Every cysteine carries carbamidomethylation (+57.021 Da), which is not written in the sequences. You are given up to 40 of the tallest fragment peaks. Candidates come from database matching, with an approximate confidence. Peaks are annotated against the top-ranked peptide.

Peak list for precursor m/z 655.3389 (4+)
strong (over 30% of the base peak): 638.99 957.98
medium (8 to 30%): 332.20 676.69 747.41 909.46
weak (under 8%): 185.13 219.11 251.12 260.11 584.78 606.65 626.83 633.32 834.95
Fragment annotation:
| m/z | ion |
|---|---|
| 747.41 | y7+ |
| 909.46 | y17++ |
| 606.65 | y17+++ |
| 957.98 | y18++ |
| 638.99 | y18+++ |
| 676.69 | y19+++ |
| 260.11 | b3+ |
| 626.83 | b13++ |
| 185.13 | internal AL |
| 219.11 | internal FA |
| 332.20 | internal FAL |
Sequence: GAMFALLPGGSHLNPHRDPFAGSLR
Match confidence: 0.90
Modified residues: none; Molecular formula: C117H180N36O31S; Calculated mass: 2617.3336 Da; Bond coverage: 6 of 24; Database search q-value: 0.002; Residues whose order the peaks leave open: G1-M3, F4-L6, G9-L13, N14-D18, P19-R25

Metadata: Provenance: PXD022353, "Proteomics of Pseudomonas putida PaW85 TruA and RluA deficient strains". The biological source of the sample is Pseudomonas putida KT2440. Conditions of this sample: strain: PaW85 (KT2440 isogenic); material: whole cells; genotype: wild type; medium: M9 glucose + casamino acids; time: mid-log phase. Enzyme: trypsin. Recorded on LTQ Orbitrap XL.